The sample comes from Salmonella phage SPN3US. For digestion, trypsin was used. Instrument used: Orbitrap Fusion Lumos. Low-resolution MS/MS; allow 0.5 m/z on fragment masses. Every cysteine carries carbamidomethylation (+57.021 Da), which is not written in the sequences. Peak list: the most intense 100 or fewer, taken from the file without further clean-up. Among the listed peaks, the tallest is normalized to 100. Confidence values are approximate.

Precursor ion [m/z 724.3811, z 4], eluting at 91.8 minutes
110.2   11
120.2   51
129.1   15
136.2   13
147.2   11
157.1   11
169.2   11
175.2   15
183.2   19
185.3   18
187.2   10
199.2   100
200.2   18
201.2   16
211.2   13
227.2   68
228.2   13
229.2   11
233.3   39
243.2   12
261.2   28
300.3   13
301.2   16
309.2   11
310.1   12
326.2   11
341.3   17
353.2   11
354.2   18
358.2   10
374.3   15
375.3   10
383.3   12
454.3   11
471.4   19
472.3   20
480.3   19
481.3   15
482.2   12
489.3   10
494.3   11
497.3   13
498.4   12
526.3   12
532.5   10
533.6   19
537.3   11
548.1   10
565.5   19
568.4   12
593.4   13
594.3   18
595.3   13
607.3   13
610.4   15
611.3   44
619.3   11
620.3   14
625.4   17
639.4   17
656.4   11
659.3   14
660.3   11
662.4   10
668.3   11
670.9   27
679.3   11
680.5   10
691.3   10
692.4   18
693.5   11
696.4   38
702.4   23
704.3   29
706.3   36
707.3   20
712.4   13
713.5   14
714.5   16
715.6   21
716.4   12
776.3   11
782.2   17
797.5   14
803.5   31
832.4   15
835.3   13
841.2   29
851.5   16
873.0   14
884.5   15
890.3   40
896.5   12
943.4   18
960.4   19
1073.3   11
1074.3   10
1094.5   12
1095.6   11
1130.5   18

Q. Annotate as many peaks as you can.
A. 147.2 -> y1 | 480.3 -> y4 | 704.3 -> y6 | 832.4 -> y7 | 960.4 -> y8 | 1130.5 -> y10 | 714.5 -> y13²⁺ | 873.0 -> y16²⁺ | 803.5 -> y22³⁺ | 890.3 -> y24³⁺ | 227.2 -> b2 | 374.3 -> b3 | 715.6 -> b6 | 199.2 -> a2 | 110.2 -> H immonium | 120.2 -> F immonium

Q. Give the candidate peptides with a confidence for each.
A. ILFLNNAINHGIFSPLGIQQSHEM[+15.9949]GK
ID confidence: 99%

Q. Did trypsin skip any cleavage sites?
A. No.